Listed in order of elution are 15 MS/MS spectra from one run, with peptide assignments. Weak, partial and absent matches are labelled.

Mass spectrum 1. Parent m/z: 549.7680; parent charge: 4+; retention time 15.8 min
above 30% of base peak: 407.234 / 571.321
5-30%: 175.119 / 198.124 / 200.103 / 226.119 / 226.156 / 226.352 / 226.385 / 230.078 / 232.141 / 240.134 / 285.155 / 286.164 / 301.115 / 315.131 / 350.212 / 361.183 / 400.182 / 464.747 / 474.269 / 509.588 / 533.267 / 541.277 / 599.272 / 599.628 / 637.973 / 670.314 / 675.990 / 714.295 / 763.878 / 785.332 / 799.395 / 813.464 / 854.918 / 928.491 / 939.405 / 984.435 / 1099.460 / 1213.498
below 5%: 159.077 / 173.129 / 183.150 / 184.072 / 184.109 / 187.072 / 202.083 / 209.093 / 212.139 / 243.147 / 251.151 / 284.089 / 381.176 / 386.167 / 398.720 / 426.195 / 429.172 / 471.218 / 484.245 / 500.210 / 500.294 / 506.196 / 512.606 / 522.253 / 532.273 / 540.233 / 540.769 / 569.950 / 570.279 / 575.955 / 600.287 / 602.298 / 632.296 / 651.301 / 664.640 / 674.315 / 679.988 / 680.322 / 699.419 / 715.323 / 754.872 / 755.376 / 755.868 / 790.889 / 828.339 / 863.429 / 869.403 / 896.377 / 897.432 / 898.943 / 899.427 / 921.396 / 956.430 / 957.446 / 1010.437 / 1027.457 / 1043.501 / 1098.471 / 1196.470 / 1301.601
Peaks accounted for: -
Best match: unidentified
Precursor neutral mass: 2195.043 Da

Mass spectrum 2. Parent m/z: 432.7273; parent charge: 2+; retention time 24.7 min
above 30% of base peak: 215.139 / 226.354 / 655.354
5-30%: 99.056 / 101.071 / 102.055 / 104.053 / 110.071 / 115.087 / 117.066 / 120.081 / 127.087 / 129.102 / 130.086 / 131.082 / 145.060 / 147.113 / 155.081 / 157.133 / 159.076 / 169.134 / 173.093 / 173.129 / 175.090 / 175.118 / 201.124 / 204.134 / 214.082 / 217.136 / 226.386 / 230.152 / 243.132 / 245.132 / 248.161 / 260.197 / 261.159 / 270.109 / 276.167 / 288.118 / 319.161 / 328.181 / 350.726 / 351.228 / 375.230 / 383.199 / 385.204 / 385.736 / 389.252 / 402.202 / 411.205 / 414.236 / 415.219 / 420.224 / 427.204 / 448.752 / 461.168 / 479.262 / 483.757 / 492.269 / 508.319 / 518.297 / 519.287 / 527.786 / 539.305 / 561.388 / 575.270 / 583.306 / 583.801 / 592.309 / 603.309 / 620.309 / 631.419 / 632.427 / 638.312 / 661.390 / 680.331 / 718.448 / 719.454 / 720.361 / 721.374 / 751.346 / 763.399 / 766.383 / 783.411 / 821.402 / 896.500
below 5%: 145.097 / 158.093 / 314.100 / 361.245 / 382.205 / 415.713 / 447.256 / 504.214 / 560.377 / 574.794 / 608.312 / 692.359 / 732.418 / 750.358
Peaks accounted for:
147.113	y1 +K
248.161	y2 +T
361.245	y3 +I
508.319	y4 +F
692.359	y6 +SD[Dehydrated]
763.399	y7 +A
382.205	y7²⁺
173.093	b2 +TA
504.214	b5 +SD[Dehydrated]F
129.102	y1-H2O
130.086	y1-NH3
230.152	y2-H2O
155.081	b2-H2O
145.097	a2
120.081	immonium F
Best match: TASD[Dehydrated]FITK
How sure: 0.20
Next best: TAS[Dehydrated]DFITK - 0.15
Precursor neutral mass: 863.440 Da

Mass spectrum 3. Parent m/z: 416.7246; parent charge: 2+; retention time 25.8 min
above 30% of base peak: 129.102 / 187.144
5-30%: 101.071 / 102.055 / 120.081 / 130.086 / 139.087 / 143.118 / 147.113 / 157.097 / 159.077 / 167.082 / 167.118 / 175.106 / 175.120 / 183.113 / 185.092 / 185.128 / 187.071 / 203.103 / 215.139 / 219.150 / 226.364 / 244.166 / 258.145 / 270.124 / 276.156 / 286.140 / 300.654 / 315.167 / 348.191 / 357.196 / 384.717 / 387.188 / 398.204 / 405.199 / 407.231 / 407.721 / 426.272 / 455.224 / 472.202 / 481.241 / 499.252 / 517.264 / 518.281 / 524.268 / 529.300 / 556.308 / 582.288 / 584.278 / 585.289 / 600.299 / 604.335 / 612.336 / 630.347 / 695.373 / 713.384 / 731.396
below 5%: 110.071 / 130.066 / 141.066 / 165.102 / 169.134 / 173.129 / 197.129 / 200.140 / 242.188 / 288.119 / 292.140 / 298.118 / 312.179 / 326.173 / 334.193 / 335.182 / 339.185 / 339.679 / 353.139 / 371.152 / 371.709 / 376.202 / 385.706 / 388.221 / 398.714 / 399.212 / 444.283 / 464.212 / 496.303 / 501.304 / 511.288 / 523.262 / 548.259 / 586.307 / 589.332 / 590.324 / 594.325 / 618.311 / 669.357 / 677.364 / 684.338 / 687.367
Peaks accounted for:
147.113	y1 +K
276.156	y2 +E
529.300	y5 +GIT[Dehydrated]
630.347	y6 +T
731.396	y7 +T
203.103	b2 +TT
129.102	y1-H2O
130.086	y1-NH3
258.145	y2-H2O
511.288	y5-H2O
612.336	y6-H2O
713.384	y7-H2O
357.196	y7-H2O²⁺
185.092	b2-H2O
286.140	b3-H2O
175.106	a2
407.721	prec-H2O²⁺
102.055	immonium E
Best match: TTTGIT[Dehydrated]EK
How sure: 0.80
Next best: nothing close
Precursor neutral mass: 831.435 Da

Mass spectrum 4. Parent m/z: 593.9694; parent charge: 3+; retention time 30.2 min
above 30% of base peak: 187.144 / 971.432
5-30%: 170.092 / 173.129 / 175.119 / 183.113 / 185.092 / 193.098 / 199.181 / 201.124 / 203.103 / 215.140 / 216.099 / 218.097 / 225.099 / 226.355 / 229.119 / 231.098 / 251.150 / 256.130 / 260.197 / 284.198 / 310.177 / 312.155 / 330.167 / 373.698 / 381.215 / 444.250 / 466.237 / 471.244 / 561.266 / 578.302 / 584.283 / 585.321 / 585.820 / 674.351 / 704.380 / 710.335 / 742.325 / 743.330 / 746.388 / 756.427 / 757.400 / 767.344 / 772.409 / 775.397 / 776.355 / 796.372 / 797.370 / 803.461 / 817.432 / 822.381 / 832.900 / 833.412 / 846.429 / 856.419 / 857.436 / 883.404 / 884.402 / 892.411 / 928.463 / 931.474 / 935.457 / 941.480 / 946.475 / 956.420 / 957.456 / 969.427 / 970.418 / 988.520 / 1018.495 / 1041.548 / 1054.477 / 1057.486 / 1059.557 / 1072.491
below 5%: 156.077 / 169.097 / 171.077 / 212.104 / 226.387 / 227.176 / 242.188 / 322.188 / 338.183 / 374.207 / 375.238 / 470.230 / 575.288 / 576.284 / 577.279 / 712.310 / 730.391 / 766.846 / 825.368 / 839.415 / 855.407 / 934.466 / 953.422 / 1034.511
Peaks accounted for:
578.302	y6
746.388	y8 +PA
373.698	y8²⁺
833.412	y9 +S
934.466	y10 +T
561.266	b5
674.351	b6 +I
775.397	b7 +T
846.429	b8 +A
1034.511	b10 +TS
Best match: SRTESITATSPASMVGGK
How sure: 0.70
Next best: nothing close
Precursor neutral mass: 1778.886 Da

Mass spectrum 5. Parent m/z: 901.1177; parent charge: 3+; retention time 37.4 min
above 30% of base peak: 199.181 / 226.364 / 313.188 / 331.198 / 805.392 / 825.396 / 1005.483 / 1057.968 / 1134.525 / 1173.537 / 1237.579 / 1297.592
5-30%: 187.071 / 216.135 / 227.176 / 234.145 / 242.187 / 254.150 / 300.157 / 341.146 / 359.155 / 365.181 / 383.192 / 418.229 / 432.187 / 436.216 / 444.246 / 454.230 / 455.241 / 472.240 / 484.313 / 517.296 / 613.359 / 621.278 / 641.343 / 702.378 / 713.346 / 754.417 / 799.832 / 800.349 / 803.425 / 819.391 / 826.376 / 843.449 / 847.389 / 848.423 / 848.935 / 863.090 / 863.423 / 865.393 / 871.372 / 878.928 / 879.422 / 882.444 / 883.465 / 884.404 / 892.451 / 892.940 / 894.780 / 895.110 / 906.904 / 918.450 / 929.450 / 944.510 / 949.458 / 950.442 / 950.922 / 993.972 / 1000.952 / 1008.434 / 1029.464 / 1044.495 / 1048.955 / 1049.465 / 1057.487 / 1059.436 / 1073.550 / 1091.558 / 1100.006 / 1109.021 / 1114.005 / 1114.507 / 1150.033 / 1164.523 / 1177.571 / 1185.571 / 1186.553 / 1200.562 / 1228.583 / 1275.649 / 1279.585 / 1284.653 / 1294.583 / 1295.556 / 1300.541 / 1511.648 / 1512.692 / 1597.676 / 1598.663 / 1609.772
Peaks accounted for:
234.145	y2 +SK
331.198	y3 +P
418.229	y4 +S
702.378	y7 +GNL
803.425	y8 +T
918.450	y9 +D
1005.483	y10 +S
1134.525	y11 +E
1297.592	y12 +Y
713.346	y13²⁺ +K
1609.772	y15 +PS
805.392	y15²⁺
878.928	y16²⁺ +F
929.450	y17²⁺ +T
993.972	y18²⁺ +E
1044.495	y19²⁺ +T
1109.021	y20²⁺ +E
1173.537	y21²⁺ +E
1237.579	y22²⁺ +K
825.396	y22³⁺
863.090	y23³⁺ +L
227.176	b2 +LL
484.313	b4 +KE
613.359	b5 +E
843.449	b7 +TE
1091.558	b9 +TF
1275.649	b11 +PS
848.423	b14²⁺ +KYE
949.458	b16²⁺ +SD
1185.571	b21²⁺
216.135	y2-H2O
313.188	y3-H2O
1279.585	y12-H2O
1100.006	y20-H2O²⁺
1164.523	y21-H2O²⁺
1228.583	y22-H2O²⁺
1073.550	b9-H2O
199.181	a2
894.780	prec-H2O³⁺
895.110	prec-NH3³⁺
242.187	internal LK
863.423	y23³⁺ 13C
879.422	y16²⁺ 13C
Best match: LLKEETETFPSKYESDTGNLSPSK picked at isotope +1
How sure: 0.99
Next best: nothing close
Precursor neutral mass: 2700.331 Da (M+1 peak)

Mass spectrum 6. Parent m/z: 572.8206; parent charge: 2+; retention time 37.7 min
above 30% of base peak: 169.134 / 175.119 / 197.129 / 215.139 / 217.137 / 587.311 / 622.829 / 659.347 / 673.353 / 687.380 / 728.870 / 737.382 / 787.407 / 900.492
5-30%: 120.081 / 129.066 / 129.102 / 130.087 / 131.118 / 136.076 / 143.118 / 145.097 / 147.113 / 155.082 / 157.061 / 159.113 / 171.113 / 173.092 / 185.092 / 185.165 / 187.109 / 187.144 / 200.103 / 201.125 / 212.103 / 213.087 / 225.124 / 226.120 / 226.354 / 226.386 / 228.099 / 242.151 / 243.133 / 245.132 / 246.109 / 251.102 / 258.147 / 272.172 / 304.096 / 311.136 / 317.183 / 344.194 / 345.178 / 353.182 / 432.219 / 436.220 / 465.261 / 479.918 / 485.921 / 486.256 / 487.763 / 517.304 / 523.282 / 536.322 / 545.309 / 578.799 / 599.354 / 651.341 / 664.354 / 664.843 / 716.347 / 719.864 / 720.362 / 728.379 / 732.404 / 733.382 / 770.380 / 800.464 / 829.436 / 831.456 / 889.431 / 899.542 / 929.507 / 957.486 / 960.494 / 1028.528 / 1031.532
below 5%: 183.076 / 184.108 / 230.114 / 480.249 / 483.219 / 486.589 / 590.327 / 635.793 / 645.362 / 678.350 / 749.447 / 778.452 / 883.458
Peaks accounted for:
175.119	y1 +R
590.327	y6
687.380	y7 +P
344.194	y7²⁺
800.464	y8 +L
246.109	b3 +SSA
345.178	b4 +V
157.061	b2-H2O
228.099	b3-H2O
317.183	a4
Best match: SSAVLPSALGSR
How sure: 0.80
Next best: nothing close
Precursor neutral mass: 1143.627 Da

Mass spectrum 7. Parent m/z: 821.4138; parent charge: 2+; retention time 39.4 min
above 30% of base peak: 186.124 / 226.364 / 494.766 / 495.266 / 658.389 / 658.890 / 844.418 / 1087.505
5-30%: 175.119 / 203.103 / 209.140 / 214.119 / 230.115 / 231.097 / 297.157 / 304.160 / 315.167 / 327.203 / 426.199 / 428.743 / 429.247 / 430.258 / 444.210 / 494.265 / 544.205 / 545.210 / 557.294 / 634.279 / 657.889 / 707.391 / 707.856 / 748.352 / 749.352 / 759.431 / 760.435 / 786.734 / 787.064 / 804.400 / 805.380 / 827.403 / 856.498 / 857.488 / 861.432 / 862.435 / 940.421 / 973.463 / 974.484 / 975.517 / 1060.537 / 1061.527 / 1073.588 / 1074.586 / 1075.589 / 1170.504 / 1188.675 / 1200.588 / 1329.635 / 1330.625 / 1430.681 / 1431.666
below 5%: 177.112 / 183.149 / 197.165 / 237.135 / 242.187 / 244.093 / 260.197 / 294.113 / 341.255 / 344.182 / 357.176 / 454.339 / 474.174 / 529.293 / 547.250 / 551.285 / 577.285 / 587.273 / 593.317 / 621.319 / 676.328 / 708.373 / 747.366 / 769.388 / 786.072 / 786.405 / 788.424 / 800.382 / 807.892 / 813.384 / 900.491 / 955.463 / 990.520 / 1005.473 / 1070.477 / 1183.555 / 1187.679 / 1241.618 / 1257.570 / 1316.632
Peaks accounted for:
175.119	y1 +R
304.160	y2 +E
813.384	y5 +WWH
587.273	b6
1200.588	b10
1183.555	b10-NH3
Best match: AAVSEELKWWHER picked at isotope +1
How sure: 0.25
Next best: nothing close
Precursor neutral mass: 1640.813 Da (M+1 peak)

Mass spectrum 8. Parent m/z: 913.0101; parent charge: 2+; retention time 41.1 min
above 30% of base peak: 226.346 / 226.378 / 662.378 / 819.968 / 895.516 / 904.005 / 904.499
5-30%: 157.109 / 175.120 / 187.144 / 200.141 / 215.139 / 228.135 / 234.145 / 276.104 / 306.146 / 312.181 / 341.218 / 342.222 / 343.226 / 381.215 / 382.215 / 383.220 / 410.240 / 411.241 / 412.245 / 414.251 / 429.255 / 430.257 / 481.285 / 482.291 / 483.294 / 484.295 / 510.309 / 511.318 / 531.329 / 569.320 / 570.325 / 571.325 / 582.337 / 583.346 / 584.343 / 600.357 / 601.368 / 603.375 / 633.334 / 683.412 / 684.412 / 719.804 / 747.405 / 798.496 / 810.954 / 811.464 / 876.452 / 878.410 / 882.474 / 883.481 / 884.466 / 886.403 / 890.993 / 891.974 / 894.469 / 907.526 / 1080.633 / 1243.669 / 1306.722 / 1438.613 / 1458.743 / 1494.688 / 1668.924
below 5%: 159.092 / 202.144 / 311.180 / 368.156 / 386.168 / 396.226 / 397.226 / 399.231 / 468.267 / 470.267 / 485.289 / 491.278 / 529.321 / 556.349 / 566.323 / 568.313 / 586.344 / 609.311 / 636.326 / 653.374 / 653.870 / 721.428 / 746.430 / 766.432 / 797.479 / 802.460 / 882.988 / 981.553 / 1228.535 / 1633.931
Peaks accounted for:
306.146	y2 +TW
1243.669	y12
1458.743	y14 +SQ
1668.924	y16 +PL
582.337	b5
653.374	b6 +A
882.474	b9 +TGA
981.553	b10 +V
491.278	b10²⁺
1080.633	b11 +V
662.378	b13²⁺ +SR
810.954	b16²⁺ +PVT
397.226	b8-H2O²⁺
1306.722	b13-NH3
653.870	b13-NH3²⁺
802.460	b16-NH3²⁺
904.005	prec-H2O²⁺
904.499	prec-NH3²⁺
228.135	internal GAV
159.092	immonium W
Best match: RPLSQATGAVVSRPVTW
How sure: 0.75
Next best: nothing close
Precursor neutral mass: 1824.006 Da

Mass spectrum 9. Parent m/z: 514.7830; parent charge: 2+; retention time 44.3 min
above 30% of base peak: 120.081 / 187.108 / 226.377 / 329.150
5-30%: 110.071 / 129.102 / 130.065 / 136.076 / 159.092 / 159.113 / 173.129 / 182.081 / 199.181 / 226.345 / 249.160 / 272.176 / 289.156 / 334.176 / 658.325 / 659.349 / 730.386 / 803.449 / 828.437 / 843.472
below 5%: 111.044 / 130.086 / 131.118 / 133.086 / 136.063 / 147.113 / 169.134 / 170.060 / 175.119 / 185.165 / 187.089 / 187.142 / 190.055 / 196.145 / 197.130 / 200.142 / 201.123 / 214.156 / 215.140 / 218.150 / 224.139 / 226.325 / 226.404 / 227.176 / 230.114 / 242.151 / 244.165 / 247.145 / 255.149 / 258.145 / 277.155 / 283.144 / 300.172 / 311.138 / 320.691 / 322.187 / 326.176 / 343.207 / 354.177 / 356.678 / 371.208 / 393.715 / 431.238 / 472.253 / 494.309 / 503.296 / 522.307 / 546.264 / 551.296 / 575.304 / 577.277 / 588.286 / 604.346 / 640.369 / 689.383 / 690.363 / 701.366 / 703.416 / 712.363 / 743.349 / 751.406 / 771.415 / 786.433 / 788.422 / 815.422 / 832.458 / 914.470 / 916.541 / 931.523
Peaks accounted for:
175.119	y1 +R
343.207	y3 +AP
472.253	y4 +E
658.325	y5 +W
771.415	y6 +L
828.437	y7 +G
201.123	b2 +TV
258.145	b3 +G
173.129	a2
159.092	immonium W
Best match: TVGLWEAPR
How sure: 0.90
Next best: nothing close
Source protein: Protein Shroom2 (SHROOM2, Q13796)
Protein's organism: Homo sapiens
Precursor neutral mass: 1027.551 Da

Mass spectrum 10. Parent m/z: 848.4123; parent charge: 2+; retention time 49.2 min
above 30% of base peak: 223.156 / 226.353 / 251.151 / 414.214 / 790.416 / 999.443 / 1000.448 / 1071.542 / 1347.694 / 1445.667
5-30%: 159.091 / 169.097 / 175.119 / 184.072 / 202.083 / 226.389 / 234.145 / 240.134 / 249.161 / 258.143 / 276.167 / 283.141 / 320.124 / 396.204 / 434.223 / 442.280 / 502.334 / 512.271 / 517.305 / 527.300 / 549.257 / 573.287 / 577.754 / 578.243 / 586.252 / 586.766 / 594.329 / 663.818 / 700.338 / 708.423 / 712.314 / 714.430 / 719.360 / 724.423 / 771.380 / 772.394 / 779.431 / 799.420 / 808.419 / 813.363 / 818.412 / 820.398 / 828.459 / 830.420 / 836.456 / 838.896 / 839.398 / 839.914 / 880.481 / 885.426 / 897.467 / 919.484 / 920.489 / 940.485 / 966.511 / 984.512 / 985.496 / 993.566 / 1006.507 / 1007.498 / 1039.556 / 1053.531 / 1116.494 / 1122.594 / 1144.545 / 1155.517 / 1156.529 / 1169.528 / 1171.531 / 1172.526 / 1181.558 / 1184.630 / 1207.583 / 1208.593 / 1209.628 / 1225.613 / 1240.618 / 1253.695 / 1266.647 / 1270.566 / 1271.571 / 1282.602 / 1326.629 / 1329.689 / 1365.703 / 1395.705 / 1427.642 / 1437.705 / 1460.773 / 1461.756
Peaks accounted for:
175.119	y1 +R
276.167	y2 +T
502.334	y4 +LI
828.459	y7 +NPD
1169.528	y10 +SSS[Phospho]
1282.602	y11 +I
1445.667	y12 +Y
251.151	b2 +HL
414.214	b3 +Y
527.300	b4 +I
984.512	y9-H3PO4
1071.542	y10-H3PO4
1184.630	y11-H3PO4
1347.694	y12-H3PO4
1460.773	y13-H3PO4
396.204	b3-H2O
223.156	a2
799.420	prec-H3PO4²⁺
839.398	prec-H2O²⁺
Best match: HLYISSS[Phospho]NPDLITR
How sure: 0.80
Next best: HLYISS[Phospho]SNPDLITR - 0.15
Source protein: Tyrosine-protein phosphatase non-receptor type 21 (PTPN21, Q16825)
Protein's organism: Homo sapiens
Precursor neutral mass: 1694.810 Da

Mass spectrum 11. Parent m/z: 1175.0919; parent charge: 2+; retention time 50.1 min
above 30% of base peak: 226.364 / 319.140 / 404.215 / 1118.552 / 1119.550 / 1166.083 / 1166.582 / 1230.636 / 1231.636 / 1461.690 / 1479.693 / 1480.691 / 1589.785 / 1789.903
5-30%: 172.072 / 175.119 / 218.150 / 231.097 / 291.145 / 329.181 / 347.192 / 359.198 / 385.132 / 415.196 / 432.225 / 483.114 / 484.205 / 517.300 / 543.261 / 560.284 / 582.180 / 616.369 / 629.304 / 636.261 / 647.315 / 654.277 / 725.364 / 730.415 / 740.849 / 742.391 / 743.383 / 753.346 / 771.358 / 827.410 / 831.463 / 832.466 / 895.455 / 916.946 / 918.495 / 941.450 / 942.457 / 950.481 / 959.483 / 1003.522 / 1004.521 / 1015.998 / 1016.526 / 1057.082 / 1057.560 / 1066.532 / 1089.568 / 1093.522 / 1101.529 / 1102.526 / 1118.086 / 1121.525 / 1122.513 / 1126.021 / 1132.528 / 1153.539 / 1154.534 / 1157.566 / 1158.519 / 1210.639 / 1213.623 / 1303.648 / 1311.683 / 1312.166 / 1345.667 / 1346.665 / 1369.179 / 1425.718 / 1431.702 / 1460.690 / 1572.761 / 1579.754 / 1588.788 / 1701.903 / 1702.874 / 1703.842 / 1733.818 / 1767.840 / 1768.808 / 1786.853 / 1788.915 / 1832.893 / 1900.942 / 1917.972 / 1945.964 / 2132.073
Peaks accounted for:
218.150	y2 +AK
347.192	y3 +E
404.215	y4 +G
517.300	y5 +L
616.369	y6 +V
730.415	y7 +N
831.463	y8 +T
918.495	y9 +S
1231.636	y12 +PSQ[Deamidated]
1346.665	y13 +D
1461.690	y14 +D
1589.785	y15 +K
1702.874	y16 +L
1789.903	y17 +S
895.455	y17²⁺
1917.972	y18 +Q
959.483	y18²⁺
1015.998	y19²⁺ +I
1089.568	y20²⁺ +F
1118.086	y21²⁺ +G
172.072	b2 +NG
319.140	b3 +F
432.225	b4 +I
560.284	b5 +Q
647.315	b6 +S
1003.522	b9 +LKD
1118.552	b10 +D
1431.702	b13 +PSQ[Deamidated]
1733.818	b16 +STN
1832.893	b17 +V
916.946	b17²⁺
1945.964	b18 +L
2132.073	b20 +GE
1066.532	b20²⁺
329.181	y3-H2O
1213.623	y12-H2O
1572.761	y15-NH3
1900.942	y18-NH3
950.481	y18-H2O²⁺
415.196	b4-NH3
543.261	b5-NH3
629.304	b6-H2O
742.391	b7-H2O
743.383	b7-NH3
1101.529	b10-NH3
1093.522	b21-NH3²⁺
291.145	a3
1166.083	prec-H2O²⁺
1166.582	prec-NH3²⁺
832.466	y8 13C
1004.521	b9 13C
1102.526	b10-NH3 13C
1119.550	b10 13C
Best match: NGFIQSLKDDPSQ[Deamidated]STNVLGEAK
How sure: 0.80
Next best: nothing close
Precursor neutral mass: 2348.169 Da

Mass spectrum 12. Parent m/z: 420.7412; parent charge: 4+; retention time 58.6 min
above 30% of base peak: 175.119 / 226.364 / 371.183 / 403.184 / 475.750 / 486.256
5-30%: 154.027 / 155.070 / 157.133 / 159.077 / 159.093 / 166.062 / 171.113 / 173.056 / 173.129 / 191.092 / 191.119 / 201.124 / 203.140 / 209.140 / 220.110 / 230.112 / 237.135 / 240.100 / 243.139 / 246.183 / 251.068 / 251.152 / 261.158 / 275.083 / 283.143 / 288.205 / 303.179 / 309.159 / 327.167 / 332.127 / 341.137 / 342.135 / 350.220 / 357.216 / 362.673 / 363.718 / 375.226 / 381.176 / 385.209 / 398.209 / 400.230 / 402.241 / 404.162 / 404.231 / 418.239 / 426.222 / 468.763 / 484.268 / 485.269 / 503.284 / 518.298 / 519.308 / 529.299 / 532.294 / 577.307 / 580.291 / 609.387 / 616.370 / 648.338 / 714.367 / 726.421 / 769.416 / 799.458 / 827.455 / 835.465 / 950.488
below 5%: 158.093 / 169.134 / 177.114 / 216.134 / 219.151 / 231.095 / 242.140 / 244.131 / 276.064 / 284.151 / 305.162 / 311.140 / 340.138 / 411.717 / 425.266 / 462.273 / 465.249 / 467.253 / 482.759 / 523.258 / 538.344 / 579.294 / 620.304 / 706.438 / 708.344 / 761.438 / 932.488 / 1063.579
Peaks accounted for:
246.183	y2 +VK
375.226	y3 +E
503.284	y4 +Q
616.370	y5 +L
237.135	b2 +VH
350.220	b3 +I
465.249	b4 +D
706.438	b6 +KL
835.465	b7 +E
418.239	b7²⁺
950.488	b8 +D
475.750	b8²⁺
1063.579	b9 +I
532.294	b9²⁺
357.216	y3-H2O
485.269	y4-H2O
486.256	y4-NH3
243.139	y4-H2O²⁺
827.455	y7-NH3
932.488	b8-H2O
209.140	a2
Best match: VHIDKLEDILQEVK picked at isotope +1
How sure: 0.99
Next best: nothing close
Source protein: Isoform 3 of Kinesin-like protein KIF1B (KIF1B, O60333-3)
Protein's organism: Homo sapiens
Precursor neutral mass: 1678.936 Da (M+1 peak)

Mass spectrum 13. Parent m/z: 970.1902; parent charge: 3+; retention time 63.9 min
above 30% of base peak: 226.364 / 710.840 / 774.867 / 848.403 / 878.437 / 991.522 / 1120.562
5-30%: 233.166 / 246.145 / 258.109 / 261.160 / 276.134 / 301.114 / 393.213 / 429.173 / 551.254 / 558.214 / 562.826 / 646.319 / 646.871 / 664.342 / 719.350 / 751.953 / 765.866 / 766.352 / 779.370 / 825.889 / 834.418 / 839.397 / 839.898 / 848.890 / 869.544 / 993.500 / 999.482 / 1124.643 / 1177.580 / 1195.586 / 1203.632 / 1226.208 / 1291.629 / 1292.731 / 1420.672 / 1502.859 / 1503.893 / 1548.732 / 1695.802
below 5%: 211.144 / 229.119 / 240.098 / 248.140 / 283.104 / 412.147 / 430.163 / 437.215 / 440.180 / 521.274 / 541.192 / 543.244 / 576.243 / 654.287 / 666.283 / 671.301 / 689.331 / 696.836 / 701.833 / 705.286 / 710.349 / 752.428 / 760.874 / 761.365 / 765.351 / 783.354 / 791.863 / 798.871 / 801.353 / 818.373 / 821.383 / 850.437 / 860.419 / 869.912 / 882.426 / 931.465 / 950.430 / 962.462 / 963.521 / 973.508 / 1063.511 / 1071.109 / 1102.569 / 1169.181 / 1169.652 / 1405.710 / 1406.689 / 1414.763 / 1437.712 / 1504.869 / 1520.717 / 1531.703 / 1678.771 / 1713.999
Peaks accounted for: -
Best match: unidentified
Precursor neutral mass: 2907.549 Da

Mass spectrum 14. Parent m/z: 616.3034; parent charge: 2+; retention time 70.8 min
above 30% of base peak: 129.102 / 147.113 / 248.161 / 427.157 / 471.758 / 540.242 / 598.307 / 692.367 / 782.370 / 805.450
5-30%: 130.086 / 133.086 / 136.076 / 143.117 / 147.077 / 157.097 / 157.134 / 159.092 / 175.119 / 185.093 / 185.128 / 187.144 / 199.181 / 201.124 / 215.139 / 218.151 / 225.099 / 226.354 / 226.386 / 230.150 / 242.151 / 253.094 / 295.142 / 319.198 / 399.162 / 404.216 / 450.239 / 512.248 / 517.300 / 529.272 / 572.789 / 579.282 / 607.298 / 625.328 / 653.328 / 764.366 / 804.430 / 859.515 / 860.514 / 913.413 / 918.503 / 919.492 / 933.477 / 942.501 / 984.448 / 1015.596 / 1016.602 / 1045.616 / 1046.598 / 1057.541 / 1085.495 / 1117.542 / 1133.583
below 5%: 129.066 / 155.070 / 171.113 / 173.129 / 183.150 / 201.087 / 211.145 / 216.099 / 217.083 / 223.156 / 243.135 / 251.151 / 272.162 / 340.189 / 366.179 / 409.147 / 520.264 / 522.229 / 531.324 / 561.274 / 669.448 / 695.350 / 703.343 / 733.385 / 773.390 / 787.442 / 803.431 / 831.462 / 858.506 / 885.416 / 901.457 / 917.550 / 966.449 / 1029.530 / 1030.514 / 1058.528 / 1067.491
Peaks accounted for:
147.113	y1 +K
248.161	y2 +T
319.198	y3 +A
450.239	y4 +M
579.282	y5 +E
692.367	y6 +I
805.450	y7 +L
942.501	y8 +H
471.758	y8²⁺
1057.541	y9 +D
529.272	y9²⁺
572.789	y10²⁺ +S
427.157	b4
540.242	b5 +L
653.328	b6 +I
782.370	b7 +E
913.413	b8 +M
984.448	b9 +A
1085.495	b10 +T
129.102	y1-H2O
130.086	y1-NH3
230.150	y2-H2O
561.274	y5-H2O
787.442	y7-H2O
520.264	y9-H2O²⁺
409.147	b4-H2O
522.229	b5-H2O
764.366	b7-H2O
1067.491	b10-H2O
147.077	a2
399.162	a4
512.248	a5
625.328	a6
885.416	a8
607.298	prec-H2O²⁺
215.139	internal IE-CO
223.156	internal HL-CO
225.099	internal DH-CO
243.135	internal IE
251.151	internal HL
253.094	internal DH
366.179	internal DHL
Best match: SSDHLIEMATK
How sure: 0.99
Next best: nothing close
Source protein: Unconventional myosin-Ib (MYO1B, O43795)
Protein's organism: Homo sapiens
Precursor neutral mass: 1230.592 Da

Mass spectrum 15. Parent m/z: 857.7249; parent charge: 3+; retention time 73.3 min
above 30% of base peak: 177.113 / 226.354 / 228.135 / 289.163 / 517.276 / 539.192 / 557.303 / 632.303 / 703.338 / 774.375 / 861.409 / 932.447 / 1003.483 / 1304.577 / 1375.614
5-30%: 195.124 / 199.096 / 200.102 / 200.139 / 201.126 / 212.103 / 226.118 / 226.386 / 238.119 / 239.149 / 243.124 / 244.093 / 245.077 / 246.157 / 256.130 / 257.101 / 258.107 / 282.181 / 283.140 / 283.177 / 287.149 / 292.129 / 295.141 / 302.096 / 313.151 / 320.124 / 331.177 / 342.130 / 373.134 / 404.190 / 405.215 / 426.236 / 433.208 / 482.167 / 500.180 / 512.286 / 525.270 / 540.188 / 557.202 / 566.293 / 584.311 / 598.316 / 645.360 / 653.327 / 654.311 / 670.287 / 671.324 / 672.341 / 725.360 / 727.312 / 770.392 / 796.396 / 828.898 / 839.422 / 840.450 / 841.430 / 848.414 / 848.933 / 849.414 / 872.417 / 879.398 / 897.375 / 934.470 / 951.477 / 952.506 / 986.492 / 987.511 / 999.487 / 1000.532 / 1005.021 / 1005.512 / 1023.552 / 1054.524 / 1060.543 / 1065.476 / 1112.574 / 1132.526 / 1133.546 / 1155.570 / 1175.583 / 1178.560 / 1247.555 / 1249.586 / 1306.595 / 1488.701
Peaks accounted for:
289.163	y2 +NR
404.190	y3 +D
517.276	y4 +L
632.303	y5 +D
703.338	y6 +A
774.375	y7 +A
861.409	y8 +S
932.447	y9 +A
1003.483	y10 +A
1132.526	y11 +E
1247.555	y12 +D
1304.577	y13 +G
1375.614	y14 +A
1488.701	y15 +L
828.898	y17²⁺ +PA
872.417	y18²⁺ +S
500.180	b5
557.202	b6 +G
670.287	b7 +L
727.312	b8 +G
999.487	y21-NH3²⁺
482.167	b5-H2O
539.192	b6-H2O
897.375	b10-H2O
1065.476	b12-H2O
1178.560	b13-H2O
1249.586	b14-H2O
228.135	internal GLG
238.119	internal TPG-H2O
244.093	internal AGD
245.077	internal DE
256.130	internal TPG
282.181	internal PAL
313.151	internal PGTG
373.134	internal AGDE
426.236	internal PGTGL
525.270	internal PALAGD
Best match: C[Pyro-carbamidomethyl]TPGTGLGTSPALAGDEAASAADLDNR
How sure: 0.70
Next best: nothing close
Precursor neutral mass: 2570.153 Da

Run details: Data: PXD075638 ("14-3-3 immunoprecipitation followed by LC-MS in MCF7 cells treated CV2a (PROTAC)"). The material is from Homo sapiens. Recorded for this sample: strain: MCF7; material: cells; extract: pan-14-3-3 immunoprecipitation. Protease used: trypsin. Precursors were fragmented using HCD; instrument: Orbitrap Exploris 480.